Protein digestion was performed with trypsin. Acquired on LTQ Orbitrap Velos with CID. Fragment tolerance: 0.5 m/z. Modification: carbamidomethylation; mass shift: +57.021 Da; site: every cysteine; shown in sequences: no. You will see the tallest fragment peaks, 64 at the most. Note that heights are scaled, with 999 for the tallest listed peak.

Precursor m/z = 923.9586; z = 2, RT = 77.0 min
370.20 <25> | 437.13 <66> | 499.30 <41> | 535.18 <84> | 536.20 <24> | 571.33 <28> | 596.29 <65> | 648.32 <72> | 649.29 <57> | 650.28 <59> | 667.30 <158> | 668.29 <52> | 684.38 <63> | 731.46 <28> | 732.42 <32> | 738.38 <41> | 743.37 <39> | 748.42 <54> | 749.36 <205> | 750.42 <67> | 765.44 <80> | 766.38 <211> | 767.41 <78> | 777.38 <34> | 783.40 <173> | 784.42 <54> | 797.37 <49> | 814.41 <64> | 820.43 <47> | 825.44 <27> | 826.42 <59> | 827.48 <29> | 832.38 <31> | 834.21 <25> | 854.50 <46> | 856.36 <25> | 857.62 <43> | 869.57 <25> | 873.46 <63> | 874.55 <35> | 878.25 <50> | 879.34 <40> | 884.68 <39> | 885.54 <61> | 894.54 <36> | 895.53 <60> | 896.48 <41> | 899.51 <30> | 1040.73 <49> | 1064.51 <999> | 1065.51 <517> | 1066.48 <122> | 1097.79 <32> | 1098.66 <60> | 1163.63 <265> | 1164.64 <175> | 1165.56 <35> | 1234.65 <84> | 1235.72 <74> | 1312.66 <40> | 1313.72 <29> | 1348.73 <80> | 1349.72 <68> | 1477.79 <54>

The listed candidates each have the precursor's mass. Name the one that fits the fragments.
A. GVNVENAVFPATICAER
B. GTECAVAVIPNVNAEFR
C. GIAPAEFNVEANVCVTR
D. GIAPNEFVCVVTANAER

Pick A, GVNVENAVFPATICAER.

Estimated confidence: 0.98
Matched peaks: 370.20 = b4, 499.30 = b5, 535.18 = y4, 536.20 = y4 M+1, 596.29 = b6-NH3, 648.32 = y5, 667.30 = b7-NH3, 668.29 = b7-NH3 M+1, 684.38 = b7, 732.42 = y6-NH3, 749.36 = y6, 750.42 = y6 M+1, 765.44 = b8-H2O, 766.38 = b8-NH3, 767.41 = b8-NH3 M+1, 783.40 = b8, 784.42 = b8 M+1, 820.43 = y7, 895.53 = y16(2+), 899.51 = y8-H2O, 1064.51 = y9, 1065.51 = y9 M+1, 1098.66 = b11, 1163.63 = y10, 1164.64 = y10 M+1, 1234.65 = y11, 1235.72 = y11 M+1, 1312.66 = b13, 1313.72 = b13 M+1, 1348.73 = y12, 1349.72 = y12 M+1, 1477.79 = y13